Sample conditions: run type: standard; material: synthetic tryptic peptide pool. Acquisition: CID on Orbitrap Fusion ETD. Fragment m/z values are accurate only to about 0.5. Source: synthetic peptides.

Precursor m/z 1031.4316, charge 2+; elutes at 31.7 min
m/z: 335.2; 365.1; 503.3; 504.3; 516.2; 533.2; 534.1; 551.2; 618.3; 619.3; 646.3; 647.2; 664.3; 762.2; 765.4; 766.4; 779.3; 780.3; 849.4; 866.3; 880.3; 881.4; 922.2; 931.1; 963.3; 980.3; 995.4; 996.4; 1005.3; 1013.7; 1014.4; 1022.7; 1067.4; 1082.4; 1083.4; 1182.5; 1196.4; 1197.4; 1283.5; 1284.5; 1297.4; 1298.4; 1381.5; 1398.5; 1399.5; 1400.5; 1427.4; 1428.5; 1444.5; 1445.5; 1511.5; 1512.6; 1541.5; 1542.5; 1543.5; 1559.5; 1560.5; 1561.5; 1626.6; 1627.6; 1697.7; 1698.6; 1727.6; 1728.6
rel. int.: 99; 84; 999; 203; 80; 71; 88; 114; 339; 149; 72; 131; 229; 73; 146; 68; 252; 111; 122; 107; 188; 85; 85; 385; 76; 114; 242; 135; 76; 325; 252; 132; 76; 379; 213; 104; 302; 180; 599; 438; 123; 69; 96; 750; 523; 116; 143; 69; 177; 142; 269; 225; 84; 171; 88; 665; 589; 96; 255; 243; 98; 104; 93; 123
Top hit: SNYADLDSNSDDFDPASTK (99%)
Modifications: none; Elemental formula: C85H124N22O38; Precursor error: +1.9 ppm; Matched intensity: 92%; Backbone bonds with an ion: 14 of 18; Measured neutral mass: 2060.849 Da; Residues whose order the peaks leave open: S1-N2, P15-A16, S17-K19
Peak assignments: 335.2: y3; 365.1: b3; 503.3: y5; 504.3: y5 M+1; 533.2: b5-H2O; 534.1: b5-NH3; 551.2: b5; 618.3: y6; 619.3: y6 M+1; 646.3: b6-H2O; 647.2: b6-NH3; 664.3: b6; 762.2: b7-NH3; 765.4: y7; 766.4: y7 M+1; 779.3: b7; 780.3: b7 M+1; 849.4: y16 2+; 866.3: b8; 880.3: y8; 881.4: y8 M+1; 931.1: y17 2+; 963.3: b9-NH3; 980.3: b9; 995.4: y9; 996.4: y9 M+1; 1022.7: precursor-H2O 2+; 1067.4: b10; 1082.4: y10; 1083.4: y10 M+1; 1182.5: b11; 1196.4: y11; 1197.4: y11 M+1; 1283.5: y12; 1284.5: y12 M+1; 1297.4: b12; 1298.4: b12 M+1; 1381.5: y13-NH3; 1398.5: y13; 1399.5: y13 M+1; 1427.4: b13-NH3; 1428.5: b13-NH3 M+1; 1444.5: b13; 1445.5: b13 M+1; 1511.5: y14; 1512.6: y14 M+1; 1541.5: b14-H2O; 1542.5: b14-NH3; 1543.5: b14-NH3 M+1; 1559.5: b14; 1560.5: b14 M+1; 1626.6: y15; 1627.6: y15 M+1; 1697.7: y16; 1698.6: y16 M+1; 1727.6: b16; 1728.6: b16 M+1